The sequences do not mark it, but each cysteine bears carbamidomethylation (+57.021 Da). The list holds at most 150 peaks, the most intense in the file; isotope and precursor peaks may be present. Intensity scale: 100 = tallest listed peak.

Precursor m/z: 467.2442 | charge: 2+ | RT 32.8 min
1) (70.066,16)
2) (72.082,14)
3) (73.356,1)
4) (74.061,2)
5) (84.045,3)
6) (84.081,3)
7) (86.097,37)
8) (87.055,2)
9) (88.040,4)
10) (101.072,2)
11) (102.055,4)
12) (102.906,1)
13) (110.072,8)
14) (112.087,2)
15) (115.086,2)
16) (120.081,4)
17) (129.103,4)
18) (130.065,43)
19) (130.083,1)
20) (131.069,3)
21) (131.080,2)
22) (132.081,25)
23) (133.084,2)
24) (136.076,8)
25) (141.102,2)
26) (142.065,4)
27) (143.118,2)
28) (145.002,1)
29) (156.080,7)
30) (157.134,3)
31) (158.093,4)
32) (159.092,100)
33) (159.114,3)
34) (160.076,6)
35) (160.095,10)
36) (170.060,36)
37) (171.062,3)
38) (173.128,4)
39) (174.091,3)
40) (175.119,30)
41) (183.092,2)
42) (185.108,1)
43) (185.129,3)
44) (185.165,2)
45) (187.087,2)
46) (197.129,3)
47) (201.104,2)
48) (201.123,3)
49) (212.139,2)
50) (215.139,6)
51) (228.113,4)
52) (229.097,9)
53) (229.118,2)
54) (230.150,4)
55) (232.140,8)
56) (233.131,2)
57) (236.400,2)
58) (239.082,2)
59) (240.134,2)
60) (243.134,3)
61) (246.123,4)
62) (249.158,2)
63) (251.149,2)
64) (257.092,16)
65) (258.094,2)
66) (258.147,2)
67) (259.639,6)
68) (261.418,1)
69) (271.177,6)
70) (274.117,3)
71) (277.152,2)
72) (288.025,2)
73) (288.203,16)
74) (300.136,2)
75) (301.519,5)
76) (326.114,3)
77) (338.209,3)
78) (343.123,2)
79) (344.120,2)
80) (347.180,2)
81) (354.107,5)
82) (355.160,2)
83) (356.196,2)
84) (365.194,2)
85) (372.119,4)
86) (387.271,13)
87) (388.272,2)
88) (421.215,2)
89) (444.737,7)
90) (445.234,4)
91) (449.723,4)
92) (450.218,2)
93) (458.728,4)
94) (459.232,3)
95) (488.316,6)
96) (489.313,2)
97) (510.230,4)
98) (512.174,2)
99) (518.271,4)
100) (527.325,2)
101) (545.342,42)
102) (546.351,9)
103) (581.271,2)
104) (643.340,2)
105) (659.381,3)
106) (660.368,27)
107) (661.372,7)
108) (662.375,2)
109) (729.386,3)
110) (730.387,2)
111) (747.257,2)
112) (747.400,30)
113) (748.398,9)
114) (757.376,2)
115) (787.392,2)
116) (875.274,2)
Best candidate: WSDGTVLR, 0.99
Modifications: none | Chemical formula: C41H64N12O13 | Theoretical neutral mass: 932.4716 Da | Precursor error: +2.4 ppm | Matched intensity: 52% | Cleavages seen: 7 of 7 | Observed mass: 932.474 Da | Stretches of unproven order: none
What each peak is: 72.082: imm V; 74.061: imm T; 86.097: imm L/I; 88.040: imm D; 112.087: imm R-NH3; 158.093: y(1)-NH3; 159.092: imm W; 160.095: imm W isotope; 173.128: int TV-CO; 175.119: y(1); 201.123: int TV; 240.134: int GTV-H2O; 246.123: a(2); 258.147: int GTV; 271.177: y(2)-NH3; 274.117: b(2); 288.203: y(2); 365.194: y(7)-H2O^2; 387.271: y(3); 388.272: y(3) isotope; 458.728: parent-NH3^2; 459.232: parent-NH3^2 isotope; 488.316: y(4); 527.325: y(5)-H2O; 545.342: y(5); 546.351: y(5) isotope; 643.340: y(6)-NH3; 660.368: y(6); 661.372: y(6) isotope; 662.375: y(6) 2nd isotope; 729.386: y(7)-H2O; 730.387: y(7)-H2O isotope; 747.400: y(7); 748.398: y(7) isotope

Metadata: Biological source: Streptomyces peucetius subsp. caesius. Peptides were produced with trypsin as the protease. Mass spectrometer Q Exactive HF, fragmentation HCD.